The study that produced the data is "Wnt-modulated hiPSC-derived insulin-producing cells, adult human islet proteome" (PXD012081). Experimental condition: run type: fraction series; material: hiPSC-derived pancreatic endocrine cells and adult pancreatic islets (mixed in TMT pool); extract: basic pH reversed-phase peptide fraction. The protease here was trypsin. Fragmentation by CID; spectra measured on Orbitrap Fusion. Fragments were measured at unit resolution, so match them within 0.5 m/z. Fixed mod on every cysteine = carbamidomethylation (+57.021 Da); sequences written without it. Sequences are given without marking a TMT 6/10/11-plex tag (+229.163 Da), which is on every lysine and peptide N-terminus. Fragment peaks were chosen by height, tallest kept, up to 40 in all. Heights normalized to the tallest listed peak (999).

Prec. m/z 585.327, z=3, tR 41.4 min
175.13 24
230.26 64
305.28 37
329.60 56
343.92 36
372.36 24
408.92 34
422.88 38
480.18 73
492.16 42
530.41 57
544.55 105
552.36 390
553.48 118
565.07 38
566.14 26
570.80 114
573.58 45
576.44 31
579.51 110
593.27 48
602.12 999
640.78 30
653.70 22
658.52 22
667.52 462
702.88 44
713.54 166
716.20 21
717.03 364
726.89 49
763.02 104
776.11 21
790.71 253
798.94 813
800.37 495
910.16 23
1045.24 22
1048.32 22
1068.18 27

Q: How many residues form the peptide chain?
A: Its length is 11 residues.

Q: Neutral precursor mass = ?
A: That works out to 1752.959 Da: (m/z − 1.00728) × 3.

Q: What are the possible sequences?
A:
- VKGTNEDMVFR - 99%

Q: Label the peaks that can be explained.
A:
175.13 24 y1
230.26 64 ?
305.28 37 y2-NH3
329.60 56 ?
343.92 36 b2(2+)
372.36 24 b3(2+)
408.92 34 ?
422.88 38 ?
480.18 73 b5(2+)
492.16 42 ?
530.41 57 ?
544.55 105 b6(2+)
552.36 390 y4
553.48 118 y4 13C
565.07 38 ?
566.14 26 ?
570.80 114 ?
573.58 45 ?
576.44 31 ?
579.51 110 parent-H2O(3+)
593.27 48 ?
602.12 999 b7(2+)
640.78 30 ?
653.70 22 ?
658.52 22 ?
667.52 462 y5 or b8(2+)
702.88 44 ?
713.54 166 y10(2+)
716.20 21 ?
717.03 364 b9(2+)
726.89 49 ?
763.02 104 ?
776.11 21 ?
790.71 253 b10(2+)
798.94 813 ?
800.37 495 ?
910.16 23 ?
1045.24 22 ?
1048.32 22 ?
1068.18 27 ?

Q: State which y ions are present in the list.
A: y1, y4 and y10.

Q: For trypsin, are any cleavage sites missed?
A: After K2; 1 in total.